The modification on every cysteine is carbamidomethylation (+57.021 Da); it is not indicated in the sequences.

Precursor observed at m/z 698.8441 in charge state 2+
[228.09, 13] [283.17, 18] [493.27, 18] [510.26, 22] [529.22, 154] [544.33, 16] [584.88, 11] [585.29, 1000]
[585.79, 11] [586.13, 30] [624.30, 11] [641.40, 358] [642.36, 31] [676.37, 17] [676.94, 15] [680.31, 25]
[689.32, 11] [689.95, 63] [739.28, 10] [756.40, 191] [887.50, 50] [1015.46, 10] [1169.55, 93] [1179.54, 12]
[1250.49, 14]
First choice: INPGQMDPPTQAK [near certain, 99%]
Modified residues: none
Chemical formula: C59H97N17O20S
Monoisotopic mass: 1395.6816 Da
Precursor mass error: -5.7 ppm
Bonds covered: 6 of 12
Organism: Prymnesium parvum
Observed mass: 1395.674 Da
Peak labels: 585.29 = y11^2; 641.40 = y6; 756.40 = y7; 1169.55 = y11; 689.95 = precursor-18^2; 887.50 = y8; 510.26 = b5; 493.27 = b5-17; 544.33 = y5; 1179.54 = b11

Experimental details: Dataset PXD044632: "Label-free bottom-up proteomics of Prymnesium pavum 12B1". Species sampled: Prymnesium parvum. Recorded for this sample: strain: 12B1; material: lyophilized cell pellet; extract: tryptic peptides (urea/SDS lysate). The protease here was trypsin. The measurements used Orbitrap Fusion as the mass spectrometer and CID for fragmentation. Expect fragment mass errors of up to 0.5 m/z.